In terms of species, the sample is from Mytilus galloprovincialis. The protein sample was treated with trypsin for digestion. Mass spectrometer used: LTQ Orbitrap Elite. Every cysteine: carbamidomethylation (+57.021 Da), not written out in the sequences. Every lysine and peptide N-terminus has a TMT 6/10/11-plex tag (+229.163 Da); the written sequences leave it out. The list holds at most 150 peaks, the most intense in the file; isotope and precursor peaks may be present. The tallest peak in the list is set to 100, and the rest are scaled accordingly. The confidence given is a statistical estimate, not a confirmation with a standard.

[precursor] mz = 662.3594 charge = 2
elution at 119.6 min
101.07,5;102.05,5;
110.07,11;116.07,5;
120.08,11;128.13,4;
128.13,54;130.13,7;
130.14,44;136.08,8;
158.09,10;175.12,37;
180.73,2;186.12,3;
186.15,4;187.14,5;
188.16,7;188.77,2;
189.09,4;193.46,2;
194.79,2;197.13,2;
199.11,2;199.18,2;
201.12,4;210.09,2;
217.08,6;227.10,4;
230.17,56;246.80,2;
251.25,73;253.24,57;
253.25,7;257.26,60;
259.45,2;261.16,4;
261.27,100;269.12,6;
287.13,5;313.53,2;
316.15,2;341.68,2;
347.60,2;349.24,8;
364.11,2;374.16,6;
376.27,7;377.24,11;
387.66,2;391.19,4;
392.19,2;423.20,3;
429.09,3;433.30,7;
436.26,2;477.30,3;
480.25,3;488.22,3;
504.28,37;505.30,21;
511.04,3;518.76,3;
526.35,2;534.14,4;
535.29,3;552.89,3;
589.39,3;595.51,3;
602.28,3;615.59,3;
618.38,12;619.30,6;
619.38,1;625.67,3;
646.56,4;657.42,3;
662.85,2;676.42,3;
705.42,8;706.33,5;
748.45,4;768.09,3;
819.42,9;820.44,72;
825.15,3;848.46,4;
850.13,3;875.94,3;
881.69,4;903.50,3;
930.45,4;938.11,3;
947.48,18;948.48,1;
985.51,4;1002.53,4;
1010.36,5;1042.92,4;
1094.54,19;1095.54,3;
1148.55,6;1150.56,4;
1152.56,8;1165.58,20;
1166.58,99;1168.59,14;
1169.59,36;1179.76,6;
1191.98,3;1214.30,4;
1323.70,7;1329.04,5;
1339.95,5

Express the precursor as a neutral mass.
Computed: 1322.704 Da. Method: (m/z − 1.00728) × 2.

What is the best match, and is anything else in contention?
FQISDISER, probability 0.99

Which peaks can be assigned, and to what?
immonium Q	101.07
immonium E	102.05
immonium F	120.08
reporter ion	128.13
reporter ion	128.13
reporter ion	130.13
reporter ion	130.14
y1-NH3	158.09
y1	175.12
tag ion	230.17
y2-NH3	287.13
int. ISD	316.15
a1	349.24
y3-NH3	374.16
b1	377.24
y3	391.19
y3 M+1	392.19
a2	477.30
y4	504.28
b2	505.30
y5-NH3	602.28
b3	618.38
y5	619.30
b4	705.42
y6	706.33
y7	819.42
b5	820.44
y8-NH3	930.45
y8	947.48
y8 M+1	948.48

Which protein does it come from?
Inhibitor of nuclear factor kappa B-1 (MGAL_10B070715, W5XUA4), residues 114 to 122.

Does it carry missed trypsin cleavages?
None were missed.